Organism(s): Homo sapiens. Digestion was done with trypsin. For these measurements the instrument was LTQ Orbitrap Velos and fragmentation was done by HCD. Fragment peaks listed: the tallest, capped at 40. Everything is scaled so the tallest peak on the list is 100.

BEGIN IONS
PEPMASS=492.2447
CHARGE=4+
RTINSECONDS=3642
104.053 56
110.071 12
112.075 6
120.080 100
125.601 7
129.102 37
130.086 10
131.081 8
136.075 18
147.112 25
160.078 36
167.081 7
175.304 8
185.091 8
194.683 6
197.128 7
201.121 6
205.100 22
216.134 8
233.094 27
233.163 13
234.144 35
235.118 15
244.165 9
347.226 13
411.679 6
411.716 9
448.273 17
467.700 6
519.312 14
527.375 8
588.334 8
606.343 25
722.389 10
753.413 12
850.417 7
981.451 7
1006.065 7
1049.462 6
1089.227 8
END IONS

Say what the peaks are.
{"imm M": 104.053, "imm H": 110.071, "imm F": 120.080, "y1-H2O": 129.102, "y1-NH3": 130.086, "y1": 147.112, "int LS": 201.121, "a2": 205.100, "y2-H2O": 216.134, "b2": 233.094, "y2": 234.144, "int PH": 235.118, "y3": 347.226, "y4": 448.273, "y5": 519.312, "y6-H2O": 588.334, "y6": 606.343, "y7": 753.413}

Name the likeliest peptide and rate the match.
MTPHEKQVMMFSATLSK - very strong, 99%

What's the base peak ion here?
m/z 120.080 is labelled imm F, which refers to the immonium ion of phenylalanine.